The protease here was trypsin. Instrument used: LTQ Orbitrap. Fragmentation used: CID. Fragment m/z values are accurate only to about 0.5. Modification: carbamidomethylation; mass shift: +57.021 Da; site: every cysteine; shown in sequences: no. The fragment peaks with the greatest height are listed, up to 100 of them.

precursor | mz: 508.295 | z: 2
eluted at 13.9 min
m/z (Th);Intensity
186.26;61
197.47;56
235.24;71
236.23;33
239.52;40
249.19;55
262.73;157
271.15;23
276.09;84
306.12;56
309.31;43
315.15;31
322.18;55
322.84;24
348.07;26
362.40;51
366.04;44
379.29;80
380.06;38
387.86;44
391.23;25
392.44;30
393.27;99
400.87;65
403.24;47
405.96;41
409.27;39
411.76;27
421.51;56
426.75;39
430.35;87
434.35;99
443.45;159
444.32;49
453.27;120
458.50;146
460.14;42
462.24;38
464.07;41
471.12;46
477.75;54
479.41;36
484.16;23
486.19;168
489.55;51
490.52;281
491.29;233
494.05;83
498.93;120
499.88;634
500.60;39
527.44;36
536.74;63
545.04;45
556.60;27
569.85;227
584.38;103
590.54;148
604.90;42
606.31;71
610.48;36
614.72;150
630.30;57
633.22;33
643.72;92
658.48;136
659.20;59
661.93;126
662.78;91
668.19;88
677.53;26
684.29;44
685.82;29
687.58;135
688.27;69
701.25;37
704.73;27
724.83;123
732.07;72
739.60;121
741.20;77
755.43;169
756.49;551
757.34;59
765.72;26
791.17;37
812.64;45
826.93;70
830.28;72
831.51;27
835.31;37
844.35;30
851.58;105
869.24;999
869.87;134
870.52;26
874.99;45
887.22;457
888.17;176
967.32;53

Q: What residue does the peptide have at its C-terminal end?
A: Lysine, written K.

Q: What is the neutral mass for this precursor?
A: 1014.575 Da, from (m/z − 1.00728) × 2.

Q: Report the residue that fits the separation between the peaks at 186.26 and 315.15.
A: With a residue mass of 129.04, glutamate (E) matches the gap of 128.89.

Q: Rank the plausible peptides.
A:
1. KGEQEALIK: high

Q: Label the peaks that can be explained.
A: b7+ (756.49), y8+ (887.22), y8+ M+1 (888.17), b4+ (443.45), b7-NH3+ (739.60), b8-H2O+ (851.58), b2+ (186.26), b7+ M+1 (757.34), b3+ (315.15)

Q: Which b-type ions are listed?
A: b2, b3, b4 and b7.

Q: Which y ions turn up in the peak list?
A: y8.

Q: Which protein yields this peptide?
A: Cyclic-di-AMP phosphodiesterase (C8U37_11363, A0A2T5IIK3), residues 83 to 91.

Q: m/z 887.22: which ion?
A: At m/z 887.22 the ion is y8+, which denotes the last 8 residues (GEQEALIK), charge 1+.